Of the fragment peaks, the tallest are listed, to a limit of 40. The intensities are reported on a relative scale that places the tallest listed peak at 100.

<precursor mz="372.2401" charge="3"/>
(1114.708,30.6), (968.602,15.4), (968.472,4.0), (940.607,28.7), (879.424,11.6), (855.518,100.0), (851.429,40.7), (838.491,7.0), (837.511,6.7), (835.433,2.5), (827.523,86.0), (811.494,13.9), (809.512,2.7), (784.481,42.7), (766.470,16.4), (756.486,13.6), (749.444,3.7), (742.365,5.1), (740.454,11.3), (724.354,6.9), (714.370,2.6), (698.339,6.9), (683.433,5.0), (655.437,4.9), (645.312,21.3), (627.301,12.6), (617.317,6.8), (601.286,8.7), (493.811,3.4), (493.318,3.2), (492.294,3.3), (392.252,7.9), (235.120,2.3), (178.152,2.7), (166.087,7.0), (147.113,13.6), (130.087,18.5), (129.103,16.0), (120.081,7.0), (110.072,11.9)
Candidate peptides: {"RLRGSLTAIK": "fairly confident"}
Mods: none; Calculated monoisotopic mass: 1113.6982 Da; Precursor mass error: +0.2 ppm; Explained intensity: 66%; Bonds covered: 4 of 9; From protein: Mitochondrial import inner membrane translocase subunit Tim17-A (TIMM17A, Q99595); Species: Homo sapiens; Observed mass: 1113.698 Da
Fragment matches: {"855.518": "b8+", "827.523": "a8+", "784.481": "b7+", "1114.708": "p+", "940.607": "a9+", "130.087": "y1-NH3+", "766.470": "b7-H2O+", "129.103": "y1-H2O+", "968.602": "b9+", "756.486": "a7+", "147.113": "y1+", "838.491": "b8-NH3+", "837.511": "b8-H2O+", "683.433": "b6+", "655.437": "a6+"}

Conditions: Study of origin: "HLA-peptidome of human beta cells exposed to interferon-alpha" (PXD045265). Sample origin: Homo sapiens. Experimental condition: strain: ECN90 beta-cell line; material: pancreatic beta cells; treatment: interferon-alpha; fraction: odd HPLC fractions pool. No digest: the peptides were measured without adding a protease. Measurements were performed with Q Exactive HF as the instrument.